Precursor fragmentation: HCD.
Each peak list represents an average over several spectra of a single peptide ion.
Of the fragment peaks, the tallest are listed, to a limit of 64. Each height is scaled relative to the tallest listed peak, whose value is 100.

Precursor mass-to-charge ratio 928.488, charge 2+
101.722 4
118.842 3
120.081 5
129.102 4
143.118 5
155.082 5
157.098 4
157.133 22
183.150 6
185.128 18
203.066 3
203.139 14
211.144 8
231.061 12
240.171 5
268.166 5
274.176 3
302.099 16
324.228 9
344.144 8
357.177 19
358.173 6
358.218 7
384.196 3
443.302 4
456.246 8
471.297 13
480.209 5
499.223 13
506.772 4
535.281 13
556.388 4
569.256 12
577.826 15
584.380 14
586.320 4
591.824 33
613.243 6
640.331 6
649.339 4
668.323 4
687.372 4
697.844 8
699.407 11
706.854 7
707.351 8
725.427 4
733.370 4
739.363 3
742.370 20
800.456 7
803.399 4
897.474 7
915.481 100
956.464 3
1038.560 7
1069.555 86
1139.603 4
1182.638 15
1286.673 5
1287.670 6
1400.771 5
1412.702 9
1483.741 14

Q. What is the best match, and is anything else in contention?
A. LPIFLDTDPGIDDAVAIA
ID confidence: confident

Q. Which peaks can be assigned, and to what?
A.
120.081,Imm-F
155.082,internal PG
183.150,a2
185.128,y2-18
203.066,internal DD-28
203.139,y2
211.144,b2
231.061,internal DD
268.166,internal PGI
274.176,y3
302.099,internal DDA
324.228,b3
344.144,internal IDD
357.177,internal DAVA
358.218,internal PIF
443.302,a4
471.297,b4
556.388,a5
569.256,internal PGIDDA
584.380,b5
586.320,internal PIFLD
687.372,internal PIFLDT
699.407,b6
800.456,b7
897.474,b8-18
915.481,b8
1069.555,b10
1182.638,b11
1412.702,b13
1483.741,b14

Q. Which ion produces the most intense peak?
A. Peak m/z 915.481 -> b8: the first 8 residues (LPIFLDTD), charge 1+.

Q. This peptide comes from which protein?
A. Non-specific ribonucleoside hydrolase RihC (rihC, P22564), residues 3 to 20.

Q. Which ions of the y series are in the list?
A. y2 and y3.

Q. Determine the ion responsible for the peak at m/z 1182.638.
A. The annotation at m/z 1182.638 is b11, which stands for the first 11 residues (LPIFLDTDPGI), charge 1+.